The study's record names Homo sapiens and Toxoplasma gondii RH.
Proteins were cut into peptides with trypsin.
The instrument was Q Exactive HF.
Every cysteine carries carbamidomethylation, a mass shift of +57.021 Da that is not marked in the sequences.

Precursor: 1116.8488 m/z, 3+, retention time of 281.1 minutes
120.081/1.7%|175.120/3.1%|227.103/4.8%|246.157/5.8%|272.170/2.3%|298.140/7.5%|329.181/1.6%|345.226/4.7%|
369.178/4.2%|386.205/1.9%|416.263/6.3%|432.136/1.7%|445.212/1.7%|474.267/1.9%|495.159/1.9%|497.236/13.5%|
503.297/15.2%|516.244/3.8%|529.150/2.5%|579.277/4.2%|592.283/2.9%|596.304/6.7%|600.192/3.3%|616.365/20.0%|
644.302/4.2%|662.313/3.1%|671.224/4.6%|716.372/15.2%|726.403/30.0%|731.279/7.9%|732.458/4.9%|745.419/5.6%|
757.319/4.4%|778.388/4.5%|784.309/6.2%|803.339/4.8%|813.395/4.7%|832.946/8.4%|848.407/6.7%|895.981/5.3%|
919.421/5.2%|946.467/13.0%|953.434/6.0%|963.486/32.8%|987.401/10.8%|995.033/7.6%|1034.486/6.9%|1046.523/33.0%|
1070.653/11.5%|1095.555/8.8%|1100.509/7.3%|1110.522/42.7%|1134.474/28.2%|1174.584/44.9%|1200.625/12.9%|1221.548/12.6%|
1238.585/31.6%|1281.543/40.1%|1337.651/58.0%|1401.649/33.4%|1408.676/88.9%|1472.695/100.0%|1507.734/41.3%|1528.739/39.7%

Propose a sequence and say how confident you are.
LSGGDDDAAGQFFPEAAQVAYQM[Oxidation]W[Dioxidation]ELSAVAR
ID confidence: 0.90

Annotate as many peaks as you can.
120.081 F immonium, 175.120 y1+, 227.103 internal PE, 246.157 y2+, 298.140 internal PEA, 329.181 internal SAVA, 345.226 y3+, 369.178 internal PEAA, 416.263 y4+, 445.212 internal FPEA, 495.159 internal M[Oxidation]W[Dioxidation]E, 497.236 internal PEAAQ, 503.297 y5+, 596.304 internal PEAAQV, 731.279 b8+, 745.419 y7+, 784.309 b9-H2O+, 946.467 y8-NH3+, 963.486 y8+, 987.401 b11+, 1034.486 y18++, 1046.523 y9-CH4SO+, 1110.522 y9+, 1134.474 b12+, 1174.584 y10-CH4SO+, 1221.548 y10-NH3+, 1238.585 y10+, 1281.543 b13+, 1337.651 y11-CH4SO+, 1401.649 y11+, 1472.695 y12+

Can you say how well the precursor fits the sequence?
Calc. m/z 1116.8420, error +6.1 ppm.

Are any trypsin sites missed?
Count: 0.

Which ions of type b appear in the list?
b8, b11, b12 and b13.